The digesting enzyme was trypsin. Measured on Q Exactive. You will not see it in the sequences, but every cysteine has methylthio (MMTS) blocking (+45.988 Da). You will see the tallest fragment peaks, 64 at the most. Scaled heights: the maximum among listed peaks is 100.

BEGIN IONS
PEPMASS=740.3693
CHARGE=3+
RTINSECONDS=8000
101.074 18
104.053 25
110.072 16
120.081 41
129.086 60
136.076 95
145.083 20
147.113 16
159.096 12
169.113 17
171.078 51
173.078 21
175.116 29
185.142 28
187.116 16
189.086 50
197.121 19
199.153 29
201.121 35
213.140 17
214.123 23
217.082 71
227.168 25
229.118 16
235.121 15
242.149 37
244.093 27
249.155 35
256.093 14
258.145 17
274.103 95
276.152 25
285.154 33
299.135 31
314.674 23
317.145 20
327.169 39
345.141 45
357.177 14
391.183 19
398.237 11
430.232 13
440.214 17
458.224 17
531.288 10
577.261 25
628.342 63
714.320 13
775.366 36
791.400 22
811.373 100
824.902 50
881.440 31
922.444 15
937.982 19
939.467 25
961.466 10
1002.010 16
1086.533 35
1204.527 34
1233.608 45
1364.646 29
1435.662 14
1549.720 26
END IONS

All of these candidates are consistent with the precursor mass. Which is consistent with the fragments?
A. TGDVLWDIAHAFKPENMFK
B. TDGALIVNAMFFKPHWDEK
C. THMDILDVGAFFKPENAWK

TDGALIVNAMFFKPHWDEK, choice B. Count the b and y ions that match: 2 for A, 20 for B and 1 for C.

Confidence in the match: very strong, 99%
Fragment matches: 104.053 -> immonium M, 110.072 -> immonium H, 120.081 -> immonium F, 147.113 -> y1, 189.086 -> a2, 217.082 -> b2, 235.121 -> int. PH, 242.149 -> int. GAL, 244.093 -> int. DGA, 256.093 -> b3-18, 258.145 -> y2-18, 274.103 -> b3, 276.152 -> y2, 285.154 -> int. VNA, 317.145 -> a4, 345.141 -> b4, 357.177 -> int. DGAL, 391.183 -> y3, 398.237 -> int. IVNA, 430.232 -> a5, 440.214 -> b5-18, 458.224 -> b5, 577.261 -> y4, 714.320 -> y5, 775.366 -> y12(2+), 811.373 -> y6, 824.902 -> y13(2+), 881.440 -> y14(2+), 922.444 -> y7-17, 937.982 -> y15(2+), 939.467 -> y7, 1002.010 -> y17(2+), 1086.533 -> y8, 1233.608 -> y9, 1364.646 -> y10, 1549.720 -> y12